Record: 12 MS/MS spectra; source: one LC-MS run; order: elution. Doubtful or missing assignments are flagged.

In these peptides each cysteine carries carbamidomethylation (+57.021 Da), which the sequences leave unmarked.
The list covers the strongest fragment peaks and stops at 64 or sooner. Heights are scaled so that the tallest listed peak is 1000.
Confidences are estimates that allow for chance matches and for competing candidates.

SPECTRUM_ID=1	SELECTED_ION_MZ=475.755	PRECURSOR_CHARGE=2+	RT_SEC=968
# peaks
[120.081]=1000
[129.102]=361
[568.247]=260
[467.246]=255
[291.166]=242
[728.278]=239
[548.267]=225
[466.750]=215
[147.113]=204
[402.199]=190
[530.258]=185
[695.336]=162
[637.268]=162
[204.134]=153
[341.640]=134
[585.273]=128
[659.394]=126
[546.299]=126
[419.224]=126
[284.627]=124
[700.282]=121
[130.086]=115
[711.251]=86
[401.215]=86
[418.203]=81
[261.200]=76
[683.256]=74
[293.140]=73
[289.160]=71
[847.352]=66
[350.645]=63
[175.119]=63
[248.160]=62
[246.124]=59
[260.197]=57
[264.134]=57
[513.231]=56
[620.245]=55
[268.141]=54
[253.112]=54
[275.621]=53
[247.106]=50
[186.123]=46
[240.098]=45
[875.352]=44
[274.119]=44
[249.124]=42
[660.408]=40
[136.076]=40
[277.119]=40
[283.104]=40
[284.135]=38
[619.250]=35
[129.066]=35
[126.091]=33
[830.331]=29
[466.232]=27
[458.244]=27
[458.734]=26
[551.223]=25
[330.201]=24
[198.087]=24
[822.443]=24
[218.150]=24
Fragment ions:
mz,ion
175.119,y1 +R
289.160,y2 +N
418.203,y3 +E
546.299,y4 +K
659.394,y5 +L
330.201,y5++
822.443,y6 +Y
274.119,b2-H2O
264.134,a2
466.750,parent-H2O++
467.246,parent-NH3++
136.076,imm(Y)
Candidate peptides: {"QYLKENR": "95%"}
Matched intensity: 16% | Neutral mass: 949.495 Da | Specificity: one end was not made by the enzyme

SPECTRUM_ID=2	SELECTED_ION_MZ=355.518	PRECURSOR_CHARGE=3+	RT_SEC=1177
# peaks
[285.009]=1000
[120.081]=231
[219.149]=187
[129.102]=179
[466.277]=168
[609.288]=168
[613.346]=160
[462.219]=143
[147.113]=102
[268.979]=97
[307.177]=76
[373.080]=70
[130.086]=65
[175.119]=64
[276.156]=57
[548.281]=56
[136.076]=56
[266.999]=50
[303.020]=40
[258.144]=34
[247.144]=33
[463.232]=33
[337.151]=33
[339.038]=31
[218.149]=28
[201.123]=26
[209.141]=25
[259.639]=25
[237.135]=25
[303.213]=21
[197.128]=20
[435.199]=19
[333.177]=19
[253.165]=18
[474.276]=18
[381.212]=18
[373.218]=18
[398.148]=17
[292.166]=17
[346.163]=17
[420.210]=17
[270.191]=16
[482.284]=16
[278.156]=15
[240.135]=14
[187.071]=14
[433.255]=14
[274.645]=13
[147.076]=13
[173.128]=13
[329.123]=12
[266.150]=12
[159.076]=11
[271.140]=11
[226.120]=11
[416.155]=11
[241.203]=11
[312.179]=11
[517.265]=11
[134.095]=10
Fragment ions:
mz,ion
147.113,y1 +K
218.149,y2 +A
333.177,y3 +N[Deamidated]
420.210,y4 +S
517.265,y5 +P
270.191,b2 +LR
433.255,b3 +Y
548.281,b4 +D
274.645,b4++
129.102,y1-H2O
130.086,y1-NH3
201.123,y2-NH3
253.165,b2-NH3
136.076,imm(Y)
Candidate peptides: {"LRYDPSN[Deamidated]AK": "90%"}
Matched intensity: 17% | Taxon: Dicentrarchus labrax | Neutral mass: 1063.532 Da

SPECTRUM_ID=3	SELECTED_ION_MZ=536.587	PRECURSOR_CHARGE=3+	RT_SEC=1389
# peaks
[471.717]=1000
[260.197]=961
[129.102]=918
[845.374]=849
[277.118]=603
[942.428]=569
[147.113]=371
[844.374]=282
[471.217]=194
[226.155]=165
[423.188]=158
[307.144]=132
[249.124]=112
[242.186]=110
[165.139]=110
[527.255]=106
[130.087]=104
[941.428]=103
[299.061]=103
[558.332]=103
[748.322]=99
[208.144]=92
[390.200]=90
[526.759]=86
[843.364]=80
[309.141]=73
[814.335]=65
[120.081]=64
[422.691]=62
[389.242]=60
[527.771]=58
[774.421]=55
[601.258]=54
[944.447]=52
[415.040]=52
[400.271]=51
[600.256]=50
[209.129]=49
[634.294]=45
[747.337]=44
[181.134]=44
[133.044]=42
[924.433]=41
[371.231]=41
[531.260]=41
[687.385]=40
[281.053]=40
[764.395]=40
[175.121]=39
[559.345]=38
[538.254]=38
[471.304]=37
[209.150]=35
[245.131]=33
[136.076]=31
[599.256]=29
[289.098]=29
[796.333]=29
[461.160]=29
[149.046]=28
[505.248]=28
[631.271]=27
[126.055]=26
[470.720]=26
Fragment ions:
mz,ion
147.113,y1 +K
400.271,y3 +PR
471.304,y4 +A
558.332,y5 +S
687.385,y6 +E
774.421,y7 +S
461.160,b3 +CYH
631.271,b5 +IG
129.102,y1-H2O
130.087,y1-NH3
133.044,a1
136.076,imm(Y)
Candidate peptides: {"CYHIGMASESAPRK as its M+1 isotope": "80%"}
Neutral mass: 1606.739 Da (M+1 peak)

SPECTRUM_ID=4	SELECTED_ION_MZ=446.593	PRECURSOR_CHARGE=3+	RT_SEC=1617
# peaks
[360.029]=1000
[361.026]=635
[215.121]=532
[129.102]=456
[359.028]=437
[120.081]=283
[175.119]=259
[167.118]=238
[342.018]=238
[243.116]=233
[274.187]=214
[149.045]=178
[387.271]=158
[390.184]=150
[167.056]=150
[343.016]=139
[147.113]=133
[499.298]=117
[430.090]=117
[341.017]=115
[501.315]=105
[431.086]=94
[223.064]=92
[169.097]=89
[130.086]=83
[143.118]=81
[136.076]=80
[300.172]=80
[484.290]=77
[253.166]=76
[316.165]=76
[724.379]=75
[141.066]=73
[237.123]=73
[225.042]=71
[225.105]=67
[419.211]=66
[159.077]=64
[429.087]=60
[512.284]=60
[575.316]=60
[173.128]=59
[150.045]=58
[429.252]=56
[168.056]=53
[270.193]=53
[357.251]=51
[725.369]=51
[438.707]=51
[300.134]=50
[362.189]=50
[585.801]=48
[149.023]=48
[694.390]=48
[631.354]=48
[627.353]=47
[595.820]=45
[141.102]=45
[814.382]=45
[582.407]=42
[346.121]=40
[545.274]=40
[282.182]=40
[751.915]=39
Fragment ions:
mz,ion
175.119,y1 +R
274.187,y2 +V
387.271,y3 +I
501.315,y4 +N
270.193,b2 +IR
499.298,b4 +TQ
627.353,b5 +Q
724.379,b6 +N[Ammonia-loss]
484.290,y4-NH3
694.390,y6-NH3
253.166,b2-NH3
Candidate peptides: {"IRTQQN[Ammonia-loss]INIVR": "35%"}
Neutral mass: 1336.757 Da

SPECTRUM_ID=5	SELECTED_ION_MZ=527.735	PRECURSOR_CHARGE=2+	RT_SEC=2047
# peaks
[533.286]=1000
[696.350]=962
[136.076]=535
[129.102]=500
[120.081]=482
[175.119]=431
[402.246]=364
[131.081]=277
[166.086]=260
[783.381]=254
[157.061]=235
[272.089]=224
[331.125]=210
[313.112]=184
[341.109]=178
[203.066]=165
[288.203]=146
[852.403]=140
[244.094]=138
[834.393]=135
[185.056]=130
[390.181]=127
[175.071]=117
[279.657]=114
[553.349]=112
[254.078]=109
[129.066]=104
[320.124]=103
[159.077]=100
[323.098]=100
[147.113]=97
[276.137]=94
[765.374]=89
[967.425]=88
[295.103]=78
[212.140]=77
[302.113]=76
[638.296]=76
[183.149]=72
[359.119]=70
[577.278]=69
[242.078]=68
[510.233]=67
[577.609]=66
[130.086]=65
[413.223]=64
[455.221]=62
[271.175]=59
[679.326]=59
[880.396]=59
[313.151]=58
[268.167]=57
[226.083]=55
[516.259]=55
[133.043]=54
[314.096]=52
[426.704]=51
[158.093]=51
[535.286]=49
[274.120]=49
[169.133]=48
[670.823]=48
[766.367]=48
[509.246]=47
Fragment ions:
mz,ion
175.119,y1 +R
288.203,y2 +I
402.246,y3 +N
533.286,y4 +M
696.350,y5 +Y
783.381,y6 +S
852.403,y7 +S[Dehydrated]
426.704,y7++
967.425,y8 +D
203.066,b2 +SD
272.089,b3 +S[Dehydrated]
359.119,b4 +S
158.093,y1-NH3
271.175,y2-NH3
516.259,y4-NH3
679.326,y5-NH3
765.374,y6-H2O
834.393,y7-H2O
185.056,b2-H2O
254.078,b3-H2O
341.109,b4-H2O
175.071,a2
244.094,a3
331.125,a4
129.066,internal-S[Dehydrated]S-CO
157.061,internal-S[Dehydrated]S
302.113,internal-S[Dehydrated]SY-H2O
320.124,internal-S[Dehydrated]SY
136.076,imm(Y)
Candidate peptides: {"SDS[Dehydrated]SYMNIR": "90%"}
Matched intensity: 62% | Taxon: Dicentrarchus labrax | Neutral mass: 1053.455 Da

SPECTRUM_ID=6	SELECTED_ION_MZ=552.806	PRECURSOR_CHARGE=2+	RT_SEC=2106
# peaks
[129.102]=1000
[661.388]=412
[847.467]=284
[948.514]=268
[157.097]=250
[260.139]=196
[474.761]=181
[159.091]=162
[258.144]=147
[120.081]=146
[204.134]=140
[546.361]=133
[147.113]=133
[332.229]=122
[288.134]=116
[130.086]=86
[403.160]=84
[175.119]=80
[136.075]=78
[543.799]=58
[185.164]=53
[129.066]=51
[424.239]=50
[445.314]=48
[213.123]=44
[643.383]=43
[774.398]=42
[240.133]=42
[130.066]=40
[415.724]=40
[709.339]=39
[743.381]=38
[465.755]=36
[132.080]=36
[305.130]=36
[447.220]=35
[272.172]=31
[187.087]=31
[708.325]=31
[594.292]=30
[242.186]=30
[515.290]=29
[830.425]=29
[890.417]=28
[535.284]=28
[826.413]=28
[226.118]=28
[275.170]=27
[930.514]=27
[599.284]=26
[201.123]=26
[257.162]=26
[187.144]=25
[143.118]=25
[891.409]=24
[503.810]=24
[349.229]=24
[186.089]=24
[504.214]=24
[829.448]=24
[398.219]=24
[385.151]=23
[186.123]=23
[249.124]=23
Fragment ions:
mz,ion
147.113,y1 +K
204.134,y2 +G
332.229,y3 +K
445.314,y4 +L
546.361,y5 +T
661.388,y6 +D
847.467,y7 +W
424.239,y7++
948.514,y8 +T
474.761,y8++
157.097,b2 +GV
258.144,b3 +T
130.086,y1-NH3
186.123,y2-H2O
643.383,y6-H2O
829.448,y7-H2O
415.724,y7-NH3++
465.755,y8-H2O++
515.290,y9-H2O++
240.133,b3-H2O
129.102,a2
543.799,parent-H2O++
201.123,internal-VT
242.186,internal-LK
260.139,internal-TW-CO
288.134,internal-TW
385.151,internal-TWD-H2O
403.160,internal-TWD
159.091,imm(W)
Candidate peptides: {"GVTWDTLKGK": "99%"}
Matched intensity: 76% | Neutral mass: 1103.597 Da | Specificity: one end was not made by the enzyme

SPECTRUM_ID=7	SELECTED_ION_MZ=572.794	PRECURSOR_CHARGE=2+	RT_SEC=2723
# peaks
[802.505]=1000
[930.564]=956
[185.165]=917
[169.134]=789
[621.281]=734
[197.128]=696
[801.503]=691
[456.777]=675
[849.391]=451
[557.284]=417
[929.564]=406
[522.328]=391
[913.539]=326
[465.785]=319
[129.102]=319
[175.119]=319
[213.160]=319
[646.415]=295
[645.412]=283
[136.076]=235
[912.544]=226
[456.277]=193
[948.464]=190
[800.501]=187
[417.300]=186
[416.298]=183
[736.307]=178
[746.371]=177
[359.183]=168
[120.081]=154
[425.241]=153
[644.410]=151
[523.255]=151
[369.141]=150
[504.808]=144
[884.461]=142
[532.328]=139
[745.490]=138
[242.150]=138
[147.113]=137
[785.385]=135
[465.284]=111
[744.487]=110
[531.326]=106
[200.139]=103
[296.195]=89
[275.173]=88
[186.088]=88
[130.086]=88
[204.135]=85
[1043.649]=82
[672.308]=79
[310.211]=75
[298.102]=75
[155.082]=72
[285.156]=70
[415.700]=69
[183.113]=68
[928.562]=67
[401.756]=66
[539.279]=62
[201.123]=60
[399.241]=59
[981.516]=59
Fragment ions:
mz,ion
175.119,y1 +R
621.281,y4 +PM[Oxidation]W[Oxidation]
736.307,y5 +D
849.391,y6 +L
948.464,y7 +V
523.255,y8++ +P
197.128,b2 +VP
296.195,b3 +V
359.183,y2-H2O
557.284,y4-CH4SO
672.308,y5-CH4SO
884.461,y7-CH4SO
981.516,y8-CH4SO
169.134,a2
310.211,internal-PVL
425.241,internal-PVLD
Candidate peptides: {"VPVLDPM[Oxidation]W[Oxidation]R": "65%", "VPVLDP[Oxidation]M[Oxidation]WR": "5%"}
Neutral mass: 1143.573 Da

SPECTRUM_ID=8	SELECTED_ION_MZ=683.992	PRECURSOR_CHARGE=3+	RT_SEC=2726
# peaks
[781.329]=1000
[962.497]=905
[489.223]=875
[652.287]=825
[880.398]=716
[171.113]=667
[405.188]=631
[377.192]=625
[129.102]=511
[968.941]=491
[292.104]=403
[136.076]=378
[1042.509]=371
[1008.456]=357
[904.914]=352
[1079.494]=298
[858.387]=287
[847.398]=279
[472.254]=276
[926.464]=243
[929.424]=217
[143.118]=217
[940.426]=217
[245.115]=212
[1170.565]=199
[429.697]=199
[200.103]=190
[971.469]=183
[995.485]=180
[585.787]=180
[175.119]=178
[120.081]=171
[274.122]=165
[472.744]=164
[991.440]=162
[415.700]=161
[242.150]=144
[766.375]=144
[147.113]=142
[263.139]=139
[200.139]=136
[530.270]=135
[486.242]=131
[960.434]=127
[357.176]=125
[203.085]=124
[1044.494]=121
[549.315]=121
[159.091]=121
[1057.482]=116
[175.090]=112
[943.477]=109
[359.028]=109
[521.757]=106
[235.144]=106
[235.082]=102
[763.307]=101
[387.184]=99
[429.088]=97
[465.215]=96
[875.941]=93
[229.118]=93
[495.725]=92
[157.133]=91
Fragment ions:
mz,ion
175.119,y1 +R
489.223,y4 +PCG
245.115,y4++
652.287,y5 +Y
781.329,y6 +E
880.398,y7 +V
1008.456,y8 +Q
1079.494,y9 +A
847.398,y14++
904.914,y15++ +N[Deamidated]
940.426,y16++ +A
968.941,y17++ +G
171.113,b2 +LG
242.150,b3 +A
357.176,b4 +N[Deamidated]
858.387,b8
429.697,b8++
971.469,b9 +I
486.242,b9++
1042.509,b10 +A
521.757,b10++
1170.565,b11 +Q
585.787,b11++
495.725,y8-H2O++
960.434,y17-NH3++
929.424,b17-H2O++
143.118,a2
943.477,a9
200.103,internal-AQ
229.118,internal-VE
274.122,internal-CI
136.076,imm(Y)
Candidate peptides: {"LGAN[Deamidated]GRQCIAQVEYPCGR": "99%"}
Matched intensity: 60% | Neutral mass: 2048.954 Da

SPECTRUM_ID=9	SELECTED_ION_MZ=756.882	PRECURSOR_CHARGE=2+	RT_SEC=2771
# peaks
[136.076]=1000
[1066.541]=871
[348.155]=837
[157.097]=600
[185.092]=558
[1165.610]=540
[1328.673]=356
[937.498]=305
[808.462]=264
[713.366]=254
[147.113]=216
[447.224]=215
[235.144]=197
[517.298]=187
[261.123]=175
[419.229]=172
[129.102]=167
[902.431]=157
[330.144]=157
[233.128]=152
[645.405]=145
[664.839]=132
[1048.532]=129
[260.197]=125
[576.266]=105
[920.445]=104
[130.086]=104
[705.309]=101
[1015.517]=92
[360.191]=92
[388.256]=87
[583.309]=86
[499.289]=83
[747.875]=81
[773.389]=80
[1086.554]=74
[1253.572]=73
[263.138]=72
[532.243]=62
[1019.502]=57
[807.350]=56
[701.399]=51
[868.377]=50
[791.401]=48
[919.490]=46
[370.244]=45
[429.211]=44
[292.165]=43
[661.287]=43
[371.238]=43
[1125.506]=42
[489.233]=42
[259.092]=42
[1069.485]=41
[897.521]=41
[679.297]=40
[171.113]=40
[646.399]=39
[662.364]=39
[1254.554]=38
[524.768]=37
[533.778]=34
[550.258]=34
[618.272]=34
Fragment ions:
mz,ion
147.113,y1 +K
260.197,y2 +L
388.256,y3 +Q
517.298,y4 +E
808.462,y6 +YK
937.498,y7 +E
1066.541,y8 +E
533.778,y8++
1165.610,y9 +V
583.309,y9++
1328.673,y10 +Y
664.839,y10++
713.366,y11++ +P
185.092,b2 +SP
348.155,b3 +Y
447.224,b4 +V
576.266,b5 +E
705.309,b6 +E
868.377,b7 +Y
1125.506,b9 +KE
1253.572,b10 +Q
129.102,y1-H2O
130.086,y1-NH3
370.244,y3-H2O
499.289,y4-H2O
919.490,y7-H2O
1048.532,y8-H2O
524.768,y8-H2O++
330.144,b3-H2O
429.211,b4-H2O
157.097,a2
419.229,a4
747.875,parent-H2O++
233.128,internal-PY-CO
235.144,internal-YV-CO
259.092,internal-EE
261.123,internal-PY
263.138,internal-YV
292.165,internal-YK
360.191,internal-PYV
489.233,internal-PYVE
618.272,internal-PYVEE
136.076,imm(Y)
Candidate peptides: {"SPYVEEYKEQLK": "99%"}
Matched intensity: 87% | Taxon: Dicentrarchus labrax | Neutral mass: 1511.749 Da | Specificity: one end was not made by the enzyme

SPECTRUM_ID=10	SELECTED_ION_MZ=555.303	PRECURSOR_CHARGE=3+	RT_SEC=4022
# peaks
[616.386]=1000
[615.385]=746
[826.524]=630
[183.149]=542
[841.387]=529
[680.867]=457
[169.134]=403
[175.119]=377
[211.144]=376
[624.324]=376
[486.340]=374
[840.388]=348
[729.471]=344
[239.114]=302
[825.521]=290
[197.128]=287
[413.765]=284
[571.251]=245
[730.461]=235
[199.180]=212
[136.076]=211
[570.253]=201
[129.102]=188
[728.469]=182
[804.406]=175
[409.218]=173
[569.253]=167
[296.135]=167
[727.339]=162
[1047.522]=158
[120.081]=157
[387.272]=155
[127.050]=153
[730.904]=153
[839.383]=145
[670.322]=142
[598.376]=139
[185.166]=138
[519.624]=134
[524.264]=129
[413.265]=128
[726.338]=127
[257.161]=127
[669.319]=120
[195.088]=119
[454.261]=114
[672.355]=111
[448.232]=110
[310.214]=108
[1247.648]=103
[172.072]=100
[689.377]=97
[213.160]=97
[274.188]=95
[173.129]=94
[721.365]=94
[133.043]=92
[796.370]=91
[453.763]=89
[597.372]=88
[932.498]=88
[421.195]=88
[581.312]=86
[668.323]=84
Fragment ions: -
Candidate peptides: no confident match
Neutral mass: 1662.887 Da

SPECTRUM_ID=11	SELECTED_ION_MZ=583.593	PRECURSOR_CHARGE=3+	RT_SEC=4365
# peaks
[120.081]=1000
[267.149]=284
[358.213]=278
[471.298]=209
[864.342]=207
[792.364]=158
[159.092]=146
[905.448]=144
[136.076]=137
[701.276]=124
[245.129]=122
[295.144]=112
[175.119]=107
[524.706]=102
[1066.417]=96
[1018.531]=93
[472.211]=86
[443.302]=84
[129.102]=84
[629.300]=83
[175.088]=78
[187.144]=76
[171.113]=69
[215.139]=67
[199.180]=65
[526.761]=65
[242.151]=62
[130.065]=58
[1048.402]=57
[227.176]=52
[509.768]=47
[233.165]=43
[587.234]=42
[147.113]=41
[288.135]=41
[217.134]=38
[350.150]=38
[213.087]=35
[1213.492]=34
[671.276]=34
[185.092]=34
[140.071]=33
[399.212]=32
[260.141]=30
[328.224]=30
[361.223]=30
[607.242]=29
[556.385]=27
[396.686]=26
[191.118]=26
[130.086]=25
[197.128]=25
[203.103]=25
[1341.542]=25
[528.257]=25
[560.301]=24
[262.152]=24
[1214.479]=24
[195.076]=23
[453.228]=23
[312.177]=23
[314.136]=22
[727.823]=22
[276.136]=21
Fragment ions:
mz,ion
175.119,y1 +R
312.177,y2 +H
472.211,y3 +C
587.234,y4 +D
701.276,y5 +N
864.342,y6 +Y
1066.417,y7 +W[Oxidation]
1213.492,y8 +F
607.242,y8++
1341.542,y10 +GA
671.276,y10++
727.823,y11++ +L
295.144,b2 +FF
1048.402,y7-H2O
524.706,y7-H2O++
267.149,a2
171.113,internal-LG
242.151,internal-LGA
276.136,internal-GAF
350.150,internal-FW[Oxidation]
120.081,imm(F)
136.076,imm(Y)
159.092,imm(W)
Candidate peptides: {"FFLGAFW[Oxidation]YNDCHR": "90%"}
Matched intensity: 54% | Taxon: Dicentrarchus labrax | Neutral mass: 1747.757 Da

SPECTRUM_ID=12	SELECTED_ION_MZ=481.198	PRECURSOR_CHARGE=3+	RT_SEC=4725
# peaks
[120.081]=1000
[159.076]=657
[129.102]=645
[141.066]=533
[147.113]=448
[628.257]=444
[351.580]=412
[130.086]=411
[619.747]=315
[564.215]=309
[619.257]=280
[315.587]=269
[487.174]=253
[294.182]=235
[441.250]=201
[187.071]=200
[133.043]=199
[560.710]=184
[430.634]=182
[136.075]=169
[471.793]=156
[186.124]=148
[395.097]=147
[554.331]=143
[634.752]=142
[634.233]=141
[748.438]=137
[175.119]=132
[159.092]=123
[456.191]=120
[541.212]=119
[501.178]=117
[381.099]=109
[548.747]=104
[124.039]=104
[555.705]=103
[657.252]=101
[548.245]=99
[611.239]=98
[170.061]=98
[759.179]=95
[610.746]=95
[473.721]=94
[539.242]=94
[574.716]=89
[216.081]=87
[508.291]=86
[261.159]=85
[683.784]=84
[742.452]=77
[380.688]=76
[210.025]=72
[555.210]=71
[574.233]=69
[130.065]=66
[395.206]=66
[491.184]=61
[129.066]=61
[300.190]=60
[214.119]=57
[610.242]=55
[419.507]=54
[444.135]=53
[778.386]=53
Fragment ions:
mz,ion
147.113,y1 +K
294.182,y2 +F
441.250,y3 +F
554.331,y4 +L
548.245,y9++
628.257,y10++ +C
187.071,b2 +GE
129.102,y1-H2O
130.086,y1-NH3
473.721,y8-H2O++
539.242,y9-H2O++
619.257,y10-H2O++
619.747,y10-NH3++
683.784,y11-H2O++
159.076,a2
261.159,internal-LF
300.190,internal-SVL
120.081,imm(F)
133.043,imm(C(cam))
548.747,y9++ iso1
Candidate peptides: {"GECMADSVLFFK, carrying a calcium ion in place of two protons (+37.947 Da) at an undetermined site": "90%"}
Neutral mass: 1440.572 Da

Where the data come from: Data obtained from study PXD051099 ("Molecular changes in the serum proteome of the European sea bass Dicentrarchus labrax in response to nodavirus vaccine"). Sample: Dicentrarchus labrax. Recorded for this sample: material: blood serum. Peptides were produced with trypsin as the protease. Mass spectrometer: Orbitrap Exploris 480.